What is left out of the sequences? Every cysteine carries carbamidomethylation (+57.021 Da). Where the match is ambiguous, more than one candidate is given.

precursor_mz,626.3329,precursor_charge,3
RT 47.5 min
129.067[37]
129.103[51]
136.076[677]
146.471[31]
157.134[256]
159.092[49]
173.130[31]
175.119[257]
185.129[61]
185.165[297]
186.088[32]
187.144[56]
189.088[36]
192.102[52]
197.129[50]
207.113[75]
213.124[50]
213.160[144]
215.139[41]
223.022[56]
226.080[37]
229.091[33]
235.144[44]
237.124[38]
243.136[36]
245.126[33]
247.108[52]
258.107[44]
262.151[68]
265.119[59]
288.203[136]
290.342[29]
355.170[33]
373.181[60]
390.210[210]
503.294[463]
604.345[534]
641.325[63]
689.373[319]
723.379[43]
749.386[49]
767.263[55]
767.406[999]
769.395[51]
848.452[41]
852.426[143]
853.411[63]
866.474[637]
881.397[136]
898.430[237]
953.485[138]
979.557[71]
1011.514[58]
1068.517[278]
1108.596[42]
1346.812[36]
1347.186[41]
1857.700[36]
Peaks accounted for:
175.119 y1
262.151 y2
390.210 y3
503.294 y4
604.345 y5
767.406 y6
866.474 y7
979.557 y8
1108.596 y9
213.160 b2
641.325 b6
898.430 b8
1011.514 b9
245.126 y2-17
373.181 y3-17
881.397 b8-17
185.165 a2
157.134 int LA-28
185.129 int LA
186.088 int AN
187.144 int TL-28
197.129 int TL-18
215.139 int TL
237.124 int YT-28
243.136 int EI
247.108 int YT-18
258.107 int EQ
265.119 int YT
136.076 immonium Y
Candidates, best first:
#1 VLANNEQEIVYTLQSR	0.99
PTMs: none; Theoretical neutral mass: 1875.9690 Da; Precursor mass error: +4.2 ppm; Matched intensity: 73%; Bonds covered: 11 of 15; Protein match: Uncharacterized protein (SMACR_02309, A0A8S8ZVT0); Taxon: Sordaria macrospora; Precursor neutral mass: 1875.977 Da; Residues the ladder does not order: V1-L2, A3-E6

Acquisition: The sample originates from Sordaria macrospora. Sample conditions: genotype: wild type; medium: SWG medium. Digestion was done with trypsin. Acquisition details: instrument Q Exactive HF, fragmentation HCD.